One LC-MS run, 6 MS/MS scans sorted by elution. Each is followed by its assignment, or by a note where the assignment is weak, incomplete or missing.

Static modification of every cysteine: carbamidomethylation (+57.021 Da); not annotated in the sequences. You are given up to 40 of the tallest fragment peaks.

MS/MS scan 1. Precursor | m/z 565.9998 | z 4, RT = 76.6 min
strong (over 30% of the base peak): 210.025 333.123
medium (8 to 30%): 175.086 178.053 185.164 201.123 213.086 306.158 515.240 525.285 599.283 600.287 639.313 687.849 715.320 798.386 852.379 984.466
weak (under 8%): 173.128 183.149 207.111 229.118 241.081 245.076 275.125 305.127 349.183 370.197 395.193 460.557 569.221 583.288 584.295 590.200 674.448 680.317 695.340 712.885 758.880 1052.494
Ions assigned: y5 600.29, y2-NH3 201.12, y7 852.38, y6 715.32, b5-H2O 590.20, a2 207.11, y9 1052.49, y12-H2O++ 680.32, y10++ 583.29
Likeliest peptide: FSDEEEFPDLSLHN[Deamidated]NHMAK, 0.80 / FSDEEEFPDLSLHNN[Deamidated]HMAK, 0.10
Taxon: Salmo salar

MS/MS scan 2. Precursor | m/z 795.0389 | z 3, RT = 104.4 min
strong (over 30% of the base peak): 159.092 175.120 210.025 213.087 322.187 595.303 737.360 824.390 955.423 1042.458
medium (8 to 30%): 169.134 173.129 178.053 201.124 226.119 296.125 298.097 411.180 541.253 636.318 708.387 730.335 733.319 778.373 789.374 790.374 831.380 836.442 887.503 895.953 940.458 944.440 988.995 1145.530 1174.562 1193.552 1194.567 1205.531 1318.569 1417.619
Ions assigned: y7 824.39, y6 737.36, y9 1042.46, y2 322.19, y8 955.42, y1 175.12, y5 636.32, y3++ 226.12, y10 1205.53, b7-NH3 730.34
Likeliest peptide: LNGEFSVISP[Oxidation]DYSMSTNAEFR via the M+3 peak, 0.80

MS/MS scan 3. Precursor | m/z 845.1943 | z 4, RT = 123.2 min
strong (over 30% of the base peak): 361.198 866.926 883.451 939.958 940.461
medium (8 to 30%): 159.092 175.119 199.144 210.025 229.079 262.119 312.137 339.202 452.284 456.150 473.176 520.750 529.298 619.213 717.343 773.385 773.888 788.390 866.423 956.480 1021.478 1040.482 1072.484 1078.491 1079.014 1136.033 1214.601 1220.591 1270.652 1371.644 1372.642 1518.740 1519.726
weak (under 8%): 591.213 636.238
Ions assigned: y8 883.45, y11 1214.60, y8-NH3 866.42, y5 529.30, b10-H2O++ 520.75, b10-H2O 1040.48, b12 1270.65
Likeliest peptide: SH[Oxidation]HPPQGTVTVLPALGLPMTLPSFPEQPVGEK, 0.10 / SHH[Oxidation]PPQGTVTVLPALGLPMTLPSFPEQPVGEK, 0.10 / SHHPPQGTVTVLPALGLPM[Oxidation]TLPSFPEQPVGEK, 0.10 / SHHP[Oxidation]PQGTVTVLPALGLPMTLPSFPEQPVGEK, 0.05

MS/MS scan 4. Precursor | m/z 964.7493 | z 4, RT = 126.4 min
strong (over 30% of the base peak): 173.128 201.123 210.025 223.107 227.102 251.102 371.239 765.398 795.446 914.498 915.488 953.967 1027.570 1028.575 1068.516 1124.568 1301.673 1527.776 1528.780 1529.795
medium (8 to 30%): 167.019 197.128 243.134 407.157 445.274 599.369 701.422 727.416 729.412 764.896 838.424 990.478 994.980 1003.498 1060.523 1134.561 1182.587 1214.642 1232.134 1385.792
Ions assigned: y16++ 953.97, y19++ 1124.57, y7 795.45, y4 445.27, y17++ 1003.50, y17-NH3++ 994.98, b4 407.16
Likeliest peptide: GEYGVTNVGKQFLTLLEVSTYNERVFDHNVANLK via the M+1 peak, 0.55

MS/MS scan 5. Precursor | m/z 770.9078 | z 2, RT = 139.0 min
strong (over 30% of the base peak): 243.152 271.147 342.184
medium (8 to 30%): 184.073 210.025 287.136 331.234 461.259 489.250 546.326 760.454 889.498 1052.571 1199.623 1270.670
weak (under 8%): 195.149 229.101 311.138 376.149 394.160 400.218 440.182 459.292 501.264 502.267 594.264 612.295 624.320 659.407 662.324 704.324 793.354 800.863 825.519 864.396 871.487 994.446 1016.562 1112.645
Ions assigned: a2 243.15, b3 342.18, b2 271.15, y5 546.33, y9 1052.57, y11 1270.67, y7 760.45, a4 461.26, y8 889.50, y10 1199.62, b4 489.25, internal SQA 287.14, y3 331.23, y6 659.41, internal ISQA 400.22, internal YET 394.16, y4 459.29, internal YET-H2O 376.15, internal FYE 440.18, b7-H2O 864.40, internal FY 311.14, y8-H2O 871.49
Likeliest peptide: [Delta:H(2)C(2)]-LMAFYETISQAIK, 0.90
Calculated mass: 1539.8007 Da
Precursor mass error: +0.2 ppm
Share of listed intensity explained: 86%
Taxon: Salmo salar

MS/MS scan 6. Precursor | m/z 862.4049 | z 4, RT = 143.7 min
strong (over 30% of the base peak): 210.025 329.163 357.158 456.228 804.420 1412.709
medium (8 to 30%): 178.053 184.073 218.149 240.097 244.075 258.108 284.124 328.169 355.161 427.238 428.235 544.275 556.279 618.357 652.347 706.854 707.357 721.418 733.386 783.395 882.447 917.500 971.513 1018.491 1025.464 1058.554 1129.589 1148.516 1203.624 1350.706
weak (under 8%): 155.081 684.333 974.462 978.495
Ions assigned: b3 357.16, b4 456.23, a3 329.16, y14 1412.71, y10 1058.55, a4 428.24, y14++ 13C 707.36, internal PVM 328.17, y14++ 706.85, b6 652.35, internal VPVM 427.24, b2 244.08, internal APGE 355.16, b7 783.40, internal PGE 284.12, y7 721.42, internal PVMVE 556.28, internal EQ-H2O 240.10, y2 218.15, y9 971.51, y11 1129.59, internal EQ 258.11, b8 882.45, internal PVMVEQ 684.33, internal PG 155.08
Likeliest peptide: [Delta:H(2)C(2)]-CGLVPVMVEQYDADLCSAPGEASSYYAVAVAK, 0.40

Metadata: The material is from Salmo salar. Proteins were cut into peptides with trypsin. The instrument was Q Exactive.